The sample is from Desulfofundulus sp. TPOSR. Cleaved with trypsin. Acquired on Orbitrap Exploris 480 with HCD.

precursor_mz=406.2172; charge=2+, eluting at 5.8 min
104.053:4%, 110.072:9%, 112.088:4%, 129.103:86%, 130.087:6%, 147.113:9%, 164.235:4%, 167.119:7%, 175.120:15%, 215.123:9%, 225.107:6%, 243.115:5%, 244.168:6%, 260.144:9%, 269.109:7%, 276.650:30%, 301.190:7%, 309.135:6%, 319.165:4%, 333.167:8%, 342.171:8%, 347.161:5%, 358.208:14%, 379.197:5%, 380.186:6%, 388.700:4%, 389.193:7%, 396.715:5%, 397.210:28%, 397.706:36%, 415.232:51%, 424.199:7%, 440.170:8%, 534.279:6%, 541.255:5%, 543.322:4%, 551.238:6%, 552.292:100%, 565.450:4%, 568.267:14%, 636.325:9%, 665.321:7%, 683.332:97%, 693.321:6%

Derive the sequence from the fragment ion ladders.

The precursor is at m/z 406.2172, its charge is 2+, and its neutral mass is 810.420 Da.

y series, C-terminal residue first, counted from water plus a proton (19.018):
y1 147.113: +128.095 = K
y2 244.168: +97.055 = P
y3 301.190: +57.022 = G
y4 358.208: +57.018 = G
y5 415.232: +57.024 = G
y6 552.292: +137.060 = H
y7 683.332: +131.040 = M
MH+ - last y ion: 128.10 = K

b ions in order from the N-terminus, measured from a proton (1.007):
b2 260.144: +259.137 = a gap that could be K + M
b 568.267: +308.123 = a gap that this step does not resolve
b 665.321: +97.054 = P
The whole peptide (MH+ - H2O) lies 128.10 above the last b ion, matching K

The peptide in the match is KMHGGGPK, at 810.417 Da by calculation.

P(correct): 0.99
Interpreted peaks:
104.053 imm(M)
110.072 imm(H)
129.103 y1-H2O
130.087 y1-NH3
147.113 y1
243.115 b2-NH3
244.168 y2
260.144 b2
269.109 int MH
276.650 y6^2
301.190 y3
309.135 int HGGG
333.167 b7^2
342.171 y7^2
358.208 y4
379.197 b3-H2O
397.210 parent-H2O^2
397.706 parent-NH3^2
415.232 y5
551.238 b6-NH3
552.292 y6
568.267 b6
665.321 b7
683.332 y7